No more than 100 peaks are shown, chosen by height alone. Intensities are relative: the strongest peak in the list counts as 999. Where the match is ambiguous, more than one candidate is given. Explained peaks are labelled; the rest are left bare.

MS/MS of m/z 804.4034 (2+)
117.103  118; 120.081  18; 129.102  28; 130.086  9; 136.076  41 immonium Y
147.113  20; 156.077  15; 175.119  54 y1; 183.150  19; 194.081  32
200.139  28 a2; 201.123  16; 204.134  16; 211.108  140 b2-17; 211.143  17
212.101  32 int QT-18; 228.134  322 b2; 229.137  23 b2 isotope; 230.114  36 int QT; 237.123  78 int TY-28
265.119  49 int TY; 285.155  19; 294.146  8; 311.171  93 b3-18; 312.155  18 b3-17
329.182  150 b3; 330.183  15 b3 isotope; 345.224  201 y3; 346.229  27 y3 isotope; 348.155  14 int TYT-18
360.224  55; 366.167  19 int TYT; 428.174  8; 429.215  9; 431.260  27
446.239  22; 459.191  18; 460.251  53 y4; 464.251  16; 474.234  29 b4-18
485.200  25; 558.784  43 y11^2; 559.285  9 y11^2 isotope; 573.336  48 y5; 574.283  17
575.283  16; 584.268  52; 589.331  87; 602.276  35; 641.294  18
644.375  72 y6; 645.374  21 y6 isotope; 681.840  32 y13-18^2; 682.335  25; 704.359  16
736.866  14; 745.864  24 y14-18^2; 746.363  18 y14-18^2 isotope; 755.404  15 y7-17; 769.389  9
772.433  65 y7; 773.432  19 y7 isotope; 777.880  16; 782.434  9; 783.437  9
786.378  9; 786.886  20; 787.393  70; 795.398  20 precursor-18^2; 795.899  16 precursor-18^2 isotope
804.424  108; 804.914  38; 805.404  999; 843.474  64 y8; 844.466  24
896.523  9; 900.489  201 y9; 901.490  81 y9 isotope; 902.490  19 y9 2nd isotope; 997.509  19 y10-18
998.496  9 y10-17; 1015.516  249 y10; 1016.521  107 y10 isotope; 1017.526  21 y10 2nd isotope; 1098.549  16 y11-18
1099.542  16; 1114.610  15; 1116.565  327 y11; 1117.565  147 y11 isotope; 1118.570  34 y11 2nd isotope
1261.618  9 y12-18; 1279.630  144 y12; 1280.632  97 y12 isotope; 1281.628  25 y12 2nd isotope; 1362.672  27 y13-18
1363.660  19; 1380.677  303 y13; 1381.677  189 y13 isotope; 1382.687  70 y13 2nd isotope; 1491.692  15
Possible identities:
1. VQTYTDGAQALDGLR	very strong, 99%
PTMs: none
Elemental formula: C68H110N20O25
Explained intensity: 65%
Bonds covered: 12 of 14
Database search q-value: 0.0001
Stretches of unproven order: V1-Q2, G13-L14

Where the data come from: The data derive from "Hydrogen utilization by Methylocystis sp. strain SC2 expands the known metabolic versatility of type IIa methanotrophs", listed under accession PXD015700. The biological source of the sample is Methylocystis hydrogenophila. Digested with trypsin. Note that the instrument was Q Exactive.